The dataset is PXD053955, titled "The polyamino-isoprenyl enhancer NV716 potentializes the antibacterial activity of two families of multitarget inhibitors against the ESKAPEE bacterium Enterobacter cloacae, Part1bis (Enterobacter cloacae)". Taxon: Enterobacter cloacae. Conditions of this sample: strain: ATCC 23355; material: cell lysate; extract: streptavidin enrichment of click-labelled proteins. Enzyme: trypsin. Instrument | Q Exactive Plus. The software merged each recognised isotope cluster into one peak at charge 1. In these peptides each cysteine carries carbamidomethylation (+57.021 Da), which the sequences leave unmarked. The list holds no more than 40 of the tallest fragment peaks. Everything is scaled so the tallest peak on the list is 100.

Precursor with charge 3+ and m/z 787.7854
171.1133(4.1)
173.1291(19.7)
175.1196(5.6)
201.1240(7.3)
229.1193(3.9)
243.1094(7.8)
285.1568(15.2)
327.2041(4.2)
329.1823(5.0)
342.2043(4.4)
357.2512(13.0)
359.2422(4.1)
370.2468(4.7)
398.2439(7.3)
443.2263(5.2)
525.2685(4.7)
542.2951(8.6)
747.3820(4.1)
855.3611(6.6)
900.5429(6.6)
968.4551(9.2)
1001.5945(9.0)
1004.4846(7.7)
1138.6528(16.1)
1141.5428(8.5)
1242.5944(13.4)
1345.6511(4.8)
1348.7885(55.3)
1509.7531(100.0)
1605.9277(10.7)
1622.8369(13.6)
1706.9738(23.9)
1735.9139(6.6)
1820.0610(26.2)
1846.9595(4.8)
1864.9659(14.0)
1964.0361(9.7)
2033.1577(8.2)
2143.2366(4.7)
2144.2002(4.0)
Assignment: SIQNVITSGLPLHTLDLTTPLK
Confidence in the match: near certain, 99%
Intensity explained: 51%; Backbone bonds with an ion: 11 of 21; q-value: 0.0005; Stretches of unproven order: S1-I2, S8-L10, P11-L12, L15-T19, P20-K22
Fragment annotation:
mz,ion
357.2512,y3
900.5429,y8
1001.5945,y9
1138.6528,y10
1348.7885,y12
1605.9277,y15
1706.9738,y16
1820.0610,y17
2033.1577,y19
201.1240,b2
329.1823,b3
443.2263,b4
542.2951,b5
2143.2366,y20-18
2144.2002,y20-17
525.2685,b5-17
173.1291,a2
171.1133,int GL
229.1193,int LD
243.1094,int QN
327.2041,int NVI
342.2043,int LDL